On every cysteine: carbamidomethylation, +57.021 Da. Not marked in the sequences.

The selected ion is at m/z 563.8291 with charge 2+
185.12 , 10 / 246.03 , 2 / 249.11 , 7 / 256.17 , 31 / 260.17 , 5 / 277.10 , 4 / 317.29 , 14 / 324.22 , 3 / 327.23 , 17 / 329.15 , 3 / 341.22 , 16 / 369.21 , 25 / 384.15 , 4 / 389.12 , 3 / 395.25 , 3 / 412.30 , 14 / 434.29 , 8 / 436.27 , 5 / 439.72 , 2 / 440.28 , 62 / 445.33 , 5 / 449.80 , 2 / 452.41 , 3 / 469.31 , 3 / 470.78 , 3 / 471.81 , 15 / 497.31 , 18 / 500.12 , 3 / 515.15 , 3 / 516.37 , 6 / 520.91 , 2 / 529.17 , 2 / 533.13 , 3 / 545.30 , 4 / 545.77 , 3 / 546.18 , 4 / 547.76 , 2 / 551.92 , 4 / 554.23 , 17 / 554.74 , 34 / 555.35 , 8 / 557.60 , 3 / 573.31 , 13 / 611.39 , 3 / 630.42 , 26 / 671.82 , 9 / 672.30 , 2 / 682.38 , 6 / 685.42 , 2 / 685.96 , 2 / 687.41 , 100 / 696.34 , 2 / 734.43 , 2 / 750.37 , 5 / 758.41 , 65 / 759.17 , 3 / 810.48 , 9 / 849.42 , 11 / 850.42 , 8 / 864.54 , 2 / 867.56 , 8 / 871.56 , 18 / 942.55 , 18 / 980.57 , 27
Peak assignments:
y2 260.17
y3 317.29
y4 445.33
y5 516.37
y6 573.31
y7 630.42
y8 687.41
y9 758.41
y10 871.56
y10 2+ 436.27
y11 942.55
y11 2+ 471.81
b2 185.12
b3 256.17
b4 369.21
b5 440.28
b6 497.31
b7 554.23
b8 611.39
b9 682.38
b10 810.48
b11 867.56
b12 980.57
b11-H2O 849.42
a4 341.22
a5 412.30
a6 469.31
parent-H2O 2+ 554.74
ID: AIALAGGGAQGLK
Chance of being right: 0.99
Molecular formula: C49H87N15O15 | Error: -6.2 ppm | Backbone bonds with an ion: 11 of 12 | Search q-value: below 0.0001 | Protein match: Thioredoxin domain-containing protein (AB1Y20_004768, A0AB34J036) | Residues: 155-167 | Taxon: Prymnesium parvum | Residues whose order the peaks leave open: A1-I2

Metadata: Sample organism: Prymnesium parvum. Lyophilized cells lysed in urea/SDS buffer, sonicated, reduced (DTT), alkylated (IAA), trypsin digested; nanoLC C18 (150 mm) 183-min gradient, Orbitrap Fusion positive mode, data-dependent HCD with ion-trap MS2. Experimental condition: strain: 12B1; material: lyophilized cell pellet; extract: tryptic peptides (urea/SDS lysate). Cleavage enzyme: trypsin. Fragment spectra were generated by CID and measured on Orbitrap Fusion. Fragment tolerance: 0.5 m/z.